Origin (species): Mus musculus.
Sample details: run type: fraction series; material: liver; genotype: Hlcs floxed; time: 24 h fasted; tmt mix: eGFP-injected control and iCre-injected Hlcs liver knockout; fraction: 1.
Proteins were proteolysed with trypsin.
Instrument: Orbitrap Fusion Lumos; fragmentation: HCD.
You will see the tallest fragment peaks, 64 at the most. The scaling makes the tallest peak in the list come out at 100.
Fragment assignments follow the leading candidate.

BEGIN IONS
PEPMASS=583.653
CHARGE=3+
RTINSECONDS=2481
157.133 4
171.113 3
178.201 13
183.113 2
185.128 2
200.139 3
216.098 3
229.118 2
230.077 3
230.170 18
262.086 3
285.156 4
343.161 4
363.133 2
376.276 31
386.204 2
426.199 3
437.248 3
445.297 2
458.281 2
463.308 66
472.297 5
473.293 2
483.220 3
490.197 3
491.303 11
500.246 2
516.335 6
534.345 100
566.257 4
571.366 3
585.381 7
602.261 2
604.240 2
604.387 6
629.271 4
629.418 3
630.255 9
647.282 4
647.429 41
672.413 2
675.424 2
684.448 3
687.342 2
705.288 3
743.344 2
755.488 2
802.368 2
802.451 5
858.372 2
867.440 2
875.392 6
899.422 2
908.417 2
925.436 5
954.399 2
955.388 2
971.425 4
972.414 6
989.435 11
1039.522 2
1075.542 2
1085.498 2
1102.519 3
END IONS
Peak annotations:
ion	m/z
LA-CO internal	157.133
b2	171.113
LA internal	185.128
NT internal	216.098
LD internal	229.118
DN internal	230.077
intact tag	230.170
GGM(+15.99) internal	262.086
b3	285.156
LDN internal	343.161
TGGM(+15.99) internal	363.133
y1	376.276
b4	386.204
b5-NH3	426.199
y2-H2O	445.297
y2	463.308
b6-NH3	483.220
M(+15.99)LDN internal	490.197
b6	500.246
y3-H2O	516.335
y3	534.345
b7-H2O	629.271
y4-H2O	629.418
b7-NH3	630.255
b7	647.282
y4	647.429
b8-NH3	743.344
b9-NH3	858.372
b9	875.392
b10-CH4SO	925.436
b10-H2O	971.425
b10-NH3	972.414
b10	989.435
b11-NH3	1085.498
b11	1102.519
Peptide: IGNTGGM(+15.99)LDNILASK(+229.16) (99%)
Calculated monoisotopic mass: 1747.9341 Da | Bonds covered: 11 of 14 | Taxon: Mus musculus | Precursor neutral mass: 1747.937 Da | Order not shown by the fragments: I1-G2, L8-D9